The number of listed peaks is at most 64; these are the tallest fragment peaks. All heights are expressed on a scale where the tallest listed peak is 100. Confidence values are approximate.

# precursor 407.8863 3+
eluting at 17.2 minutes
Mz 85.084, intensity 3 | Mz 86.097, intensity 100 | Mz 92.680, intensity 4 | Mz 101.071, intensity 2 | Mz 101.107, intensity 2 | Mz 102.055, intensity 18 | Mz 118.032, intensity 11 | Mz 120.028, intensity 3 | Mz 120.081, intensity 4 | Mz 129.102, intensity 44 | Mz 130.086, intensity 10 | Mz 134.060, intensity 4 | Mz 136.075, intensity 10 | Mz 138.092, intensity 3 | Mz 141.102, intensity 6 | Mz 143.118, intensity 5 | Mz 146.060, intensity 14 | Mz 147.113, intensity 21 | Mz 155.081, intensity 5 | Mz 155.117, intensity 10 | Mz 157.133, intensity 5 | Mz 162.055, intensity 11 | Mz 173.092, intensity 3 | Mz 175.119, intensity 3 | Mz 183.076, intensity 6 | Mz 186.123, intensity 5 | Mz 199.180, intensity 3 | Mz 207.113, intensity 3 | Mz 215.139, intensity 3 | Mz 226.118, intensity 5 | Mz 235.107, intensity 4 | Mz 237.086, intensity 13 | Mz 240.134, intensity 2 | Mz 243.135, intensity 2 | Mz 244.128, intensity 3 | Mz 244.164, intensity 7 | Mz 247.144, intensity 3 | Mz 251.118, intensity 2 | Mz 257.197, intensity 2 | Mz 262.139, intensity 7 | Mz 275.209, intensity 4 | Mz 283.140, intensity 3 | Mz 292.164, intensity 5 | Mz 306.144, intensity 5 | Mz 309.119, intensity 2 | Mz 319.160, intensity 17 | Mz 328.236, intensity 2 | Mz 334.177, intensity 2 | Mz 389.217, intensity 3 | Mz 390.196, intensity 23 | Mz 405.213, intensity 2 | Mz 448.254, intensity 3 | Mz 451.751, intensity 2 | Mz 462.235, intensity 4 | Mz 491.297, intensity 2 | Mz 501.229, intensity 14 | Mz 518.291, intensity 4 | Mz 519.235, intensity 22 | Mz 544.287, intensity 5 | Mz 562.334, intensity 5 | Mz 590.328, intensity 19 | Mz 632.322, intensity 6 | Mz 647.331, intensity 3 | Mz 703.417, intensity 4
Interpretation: [+57.0215]-KVYAAIEAGDK
Certainty: 55%
Also possible: K[+57.0215]VYAAIEAGDK (30%)
Too few site-determining ions to place the modification firmly.
Precursor neutral mass: 1220.637 Da
Identified fragments for the first candidate:
imm L/I 86.097
y_1-H2O 129.102
y_4 390.196
y_5 519.235
y_1 147.113
b_5 590.328
imm E 102.055
y_3 319.160
y_5-H2O 501.229
imm Y 136.075
y_1-NH3 130.086
y_2 262.139
y_6 632.322
internal-YAA 306.144
a_5 562.334
b_1 186.123
b_6 703.417
internal-YA 235.107
y_2-H2O 244.128
b_3 448.254
internal-YA-CO 207.113
internal-IE-CO 215.139
y_5-H2O^2 251.118
internal-IE 243.135
a_2 257.197
imm K 101.107
internal-VYA 334.177
internal-VYAA 405.213

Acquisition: Sample conditions: method: data-dependent acquisition. Enzyme: trypsin. How were the ions fragmented? By HCD.